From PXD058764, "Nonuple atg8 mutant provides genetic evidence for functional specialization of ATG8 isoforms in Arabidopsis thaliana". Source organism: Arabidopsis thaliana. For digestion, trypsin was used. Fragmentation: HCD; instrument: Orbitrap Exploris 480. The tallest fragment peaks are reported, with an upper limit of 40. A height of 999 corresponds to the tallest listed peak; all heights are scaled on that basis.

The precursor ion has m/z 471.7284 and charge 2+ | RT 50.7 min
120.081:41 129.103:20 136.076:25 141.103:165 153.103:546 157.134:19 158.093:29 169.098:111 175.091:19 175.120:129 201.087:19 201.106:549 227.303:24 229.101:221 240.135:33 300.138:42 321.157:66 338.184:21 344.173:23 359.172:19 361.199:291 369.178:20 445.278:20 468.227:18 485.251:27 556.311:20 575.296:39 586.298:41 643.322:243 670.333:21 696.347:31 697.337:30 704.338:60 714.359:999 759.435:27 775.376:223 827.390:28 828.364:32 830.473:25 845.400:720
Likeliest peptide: PMAGTFYR (99%)
Chemical formula: C43H63N11O11S; Calculated monoisotopic mass: 941.4429 Da; Backbone bonds with an ion: 7 of 7; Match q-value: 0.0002; Measured neutral mass: 941.442 Da; Order not fixed by the main ion series: none
Explained peaks:
120.081 41 imm(F)
129.103 20 ?
136.076 25 imm(Y)
141.103 165 ?
153.103 546 ?
157.134 19 ?
158.093 29 y(1)-NH3
169.098 111 ?
175.091 19 ?
175.120 129 y(1)
201.087 19 ?
201.106 549 a(2)
227.303 24 ?
229.101 221 b(2)
240.135 33 ?
300.138 42 b(3)
321.157 66 y(2)-NH3
338.184 21 y(2)
344.173 23 ?
359.172 19 ?
361.199 291 ?
369.178 20 ?
445.278 20 ?
468.227 18 y(3)-NH3
485.251 27 y(3)
556.311 20 ?
575.296 39 ?
586.298 41 y(4)
643.322 243 y(5)
670.333 21 ?
696.347 31 y(6)-H2O
697.337 30 y(6)-NH3
704.338 60 ?
714.359 999 y(6)
759.435 27 ?
775.376 223 ?
827.390 28 y(7)-H2O
828.364 32 ?
830.473 25 ?
845.400 720 y(7)